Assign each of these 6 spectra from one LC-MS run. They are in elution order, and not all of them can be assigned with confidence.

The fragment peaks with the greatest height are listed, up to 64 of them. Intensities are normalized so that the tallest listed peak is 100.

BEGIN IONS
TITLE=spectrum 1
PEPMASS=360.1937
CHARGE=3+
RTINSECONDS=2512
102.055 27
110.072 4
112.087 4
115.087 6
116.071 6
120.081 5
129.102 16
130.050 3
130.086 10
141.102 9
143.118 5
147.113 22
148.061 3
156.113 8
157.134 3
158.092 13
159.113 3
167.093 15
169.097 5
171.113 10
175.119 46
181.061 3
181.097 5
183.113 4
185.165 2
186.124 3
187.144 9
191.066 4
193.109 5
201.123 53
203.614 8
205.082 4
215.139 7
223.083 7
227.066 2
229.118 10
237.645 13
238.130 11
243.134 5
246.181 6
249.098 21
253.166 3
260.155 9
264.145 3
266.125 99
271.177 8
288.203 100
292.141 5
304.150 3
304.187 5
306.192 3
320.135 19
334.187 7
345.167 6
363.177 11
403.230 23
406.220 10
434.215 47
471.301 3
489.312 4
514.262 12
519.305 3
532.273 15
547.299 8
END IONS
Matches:
- (cam)-AHPALEDLR: 40%
- AH(cam)PALEDLR: 30%
Peak annotations (best match): 102.055 (imm. E), 110.072 (imm. H), 112.087 (imm. R-NH3), 141.102 (PA-CO internal), 158.092 (y1-NH3), 169.097 (PA internal), 175.119 (y1), 201.123 (DL-CO internal), 215.139 (LE-CO internal), 229.118 (DL internal), 238.130 (a2), 243.134 (LE internal), 266.125 (b2), 271.177 (y2-NH3), 288.203 (y2), 345.167 (b3-H2O), 363.177 (b3), 403.230 (y3), 406.220 (a4), 434.215 (b4), 514.262 (y4-H2O), 519.305 (a5), 532.273 (y4), 547.299 (b5)

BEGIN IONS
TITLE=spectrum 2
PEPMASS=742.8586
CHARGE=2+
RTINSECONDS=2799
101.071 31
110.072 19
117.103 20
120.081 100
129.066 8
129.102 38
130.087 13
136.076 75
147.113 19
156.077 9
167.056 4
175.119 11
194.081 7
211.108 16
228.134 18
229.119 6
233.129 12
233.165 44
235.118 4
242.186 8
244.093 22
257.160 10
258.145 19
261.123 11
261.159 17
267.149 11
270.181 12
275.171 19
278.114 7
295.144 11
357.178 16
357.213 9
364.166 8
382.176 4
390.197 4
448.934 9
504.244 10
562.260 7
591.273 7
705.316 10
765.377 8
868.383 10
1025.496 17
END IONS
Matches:
- FLQDIYNSNN(deam)QK: 98%
PTMs: deamidation on N10
Calculated monoisotopic mass: 1483.6943 Da
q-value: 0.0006
Peak annotations: 101.071 (imm. Q), 120.081 (imm. F), 129.102 (y1-H2O), 130.087 (y1-NH3), 136.076 (imm. Y), 147.113 (y1), 229.119 (DI internal), 233.165 (a2), 244.093 (QD internal), 257.160 (y2-H2O), 258.145 (y2-NH3), 261.159 (b2), 275.171 (y2), 278.114 (YN internal), 357.178 (LQD internal), 390.197 (y3), 504.244 (b4), 591.273 (y5), 705.316 (y6), 868.383 (y7)

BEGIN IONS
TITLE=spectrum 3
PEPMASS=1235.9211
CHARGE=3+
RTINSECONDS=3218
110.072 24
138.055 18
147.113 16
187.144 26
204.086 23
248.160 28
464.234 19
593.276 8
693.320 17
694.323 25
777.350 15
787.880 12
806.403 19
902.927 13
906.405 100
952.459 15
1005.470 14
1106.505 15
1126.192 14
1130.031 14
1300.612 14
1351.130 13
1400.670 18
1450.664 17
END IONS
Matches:
- TLDPEHLGQN(deam)GVQREEVPAADLSDQVPDTESETK: 90%
PTMs: deamidation on N10
Calculated monoisotopic mass: 3704.7289 Da
Peak annotations: 110.072 (imm. H), 147.113 (y1), 187.144 (a2), 248.160 (y2), 464.234 (y4), 593.276 (y5), 693.320 (b6), 694.323 (y6), 806.403 (b7), 902.927 (b16(2+)), 906.405 (y8), 952.459 (b17(2+)), 1005.470 (y9), 1106.505 (b10), 1126.192 (y31(3+)), 1300.612 (y24(2+)), 1351.130 (b25(2+)), 1400.670 (b26(2+)), 1450.664 (y27(2+))

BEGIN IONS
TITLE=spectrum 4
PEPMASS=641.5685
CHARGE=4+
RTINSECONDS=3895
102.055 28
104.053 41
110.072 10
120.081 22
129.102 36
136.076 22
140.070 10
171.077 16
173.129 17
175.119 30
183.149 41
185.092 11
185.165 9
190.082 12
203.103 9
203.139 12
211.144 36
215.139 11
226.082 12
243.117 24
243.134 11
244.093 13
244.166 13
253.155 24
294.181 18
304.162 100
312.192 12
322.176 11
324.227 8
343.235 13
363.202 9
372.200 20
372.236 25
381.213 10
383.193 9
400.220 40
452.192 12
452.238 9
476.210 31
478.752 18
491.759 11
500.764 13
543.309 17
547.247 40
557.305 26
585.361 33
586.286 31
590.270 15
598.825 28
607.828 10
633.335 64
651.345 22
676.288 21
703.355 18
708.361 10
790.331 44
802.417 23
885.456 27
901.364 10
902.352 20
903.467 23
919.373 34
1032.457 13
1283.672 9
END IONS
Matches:
- SLDHHIVTPLTSMVIENEAGDER: 99%
PTMs: none
Calculated monoisotopic mass: 2562.2384 Da
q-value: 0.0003
Peak annotations: 102.055 (imm. E), 104.053 (imm. M), 110.072 (imm. H), 173.129 (a2), 175.119 (y1), 183.149 (PL-CO internal), 211.144 (PL internal), 215.139 (LT internal), 226.082 (EN-H2O internal), 243.134 (IE internal), 244.093 (EN internal), 294.181 (TPL-H2O internal), 304.162 (y2), 312.192 (TPL internal), 452.238 (b8(2+)), 476.210 (y4), 491.759 (b9-H2O(2+)), 500.764 (b9(2+)), 547.247 (y5), 557.305 (b10(2+)), 590.270 (b5), 598.825 (b11-H2O(2+)), 607.828 (b11(2+)), 651.345 (b12(2+)), 676.288 (y6), 703.355 (b6), 790.331 (y7), 802.417 (b7), 885.456 (b8-H2O), 901.364 (y8-H2O), 902.352 (y8-NH3), 903.467 (b8), 919.373 (y8), 1032.457 (y9), 1283.672 (b12-H2O)

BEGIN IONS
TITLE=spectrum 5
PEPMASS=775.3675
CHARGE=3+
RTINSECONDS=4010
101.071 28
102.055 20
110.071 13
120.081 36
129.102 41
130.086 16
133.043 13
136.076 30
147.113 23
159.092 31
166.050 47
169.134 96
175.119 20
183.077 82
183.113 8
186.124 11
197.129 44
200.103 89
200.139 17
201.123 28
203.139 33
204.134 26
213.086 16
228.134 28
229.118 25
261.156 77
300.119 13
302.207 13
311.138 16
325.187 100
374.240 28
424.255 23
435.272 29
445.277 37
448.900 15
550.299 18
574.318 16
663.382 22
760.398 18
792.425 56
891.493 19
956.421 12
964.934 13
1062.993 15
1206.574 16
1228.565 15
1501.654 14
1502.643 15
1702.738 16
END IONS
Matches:
- AQPVQVAEGSEPDSFWEALGGK with a sodium ion in place of a proton (+21.982 Da); the site is not settled: 90%
Peak annotations: 101.071 (imm. Q), 102.055 (imm. E), 120.081 (imm. F), 129.102 (y1-H2O), 130.086 (y1-NH3), 147.113 (y1), 159.092 (imm. W), 183.077 (b2-NH3), 186.124 (y2-H2O), 200.103 (b2), 204.134 (y2), 228.134 (LGG internal), 261.156 (y3), 300.119 (PDS internal), 325.187 (QPV internal), 374.240 (y4), 424.255 (PVQV internal), 445.277 (y5), 574.318 (y6), 760.398 (y7), 956.421 (y18-NH3(2+)), 964.934 (y18(2+)), 1062.993 (y20(2+)), 1206.574 (y11), 1501.654 (y14)

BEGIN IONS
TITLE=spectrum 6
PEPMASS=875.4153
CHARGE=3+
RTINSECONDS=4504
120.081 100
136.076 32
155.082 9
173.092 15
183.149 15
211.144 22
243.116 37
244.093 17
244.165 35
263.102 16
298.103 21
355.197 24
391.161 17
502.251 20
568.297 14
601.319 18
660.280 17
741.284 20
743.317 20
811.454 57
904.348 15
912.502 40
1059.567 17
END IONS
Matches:
- EADPPAC(cam)YATVFDQFTPLVEEPK: 90%
PTMs: carbamidomethylation on C7
Calculated monoisotopic mass: 2623.2152 Da
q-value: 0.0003
Peak annotations: 120.081 (imm. F), 136.076 (imm. Y), 173.092 (a2), 183.149 (PL-CO internal), 211.144 (PL internal), 243.116 (y4-NH3(2+)), 244.093 (DQ internal), 244.165 (y2), 263.102 (FD internal), 298.103 (b3-H2O), 355.197 (y3-H2O), 391.161 (FDQ internal), 502.251 (y4), 568.297 (PLVEE internal), 601.319 (y5), 660.280 (PPAC(cam)YA internal), 741.284 (b7), 811.454 (y7), 904.348 (b8), 912.502 (y8), 1059.567 (y9)

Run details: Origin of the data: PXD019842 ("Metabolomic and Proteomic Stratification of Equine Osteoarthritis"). organism=Equus caballus. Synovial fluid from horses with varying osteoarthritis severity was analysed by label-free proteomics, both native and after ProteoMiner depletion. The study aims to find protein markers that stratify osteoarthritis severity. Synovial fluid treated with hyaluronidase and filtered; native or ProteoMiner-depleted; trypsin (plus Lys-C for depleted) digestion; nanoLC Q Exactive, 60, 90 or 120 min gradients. Experimental condition: material: synovial fluid; extract: ProteoMiner depleted. Digestion enzyme: trypsin. Instrument for these spectra: Q Exactive.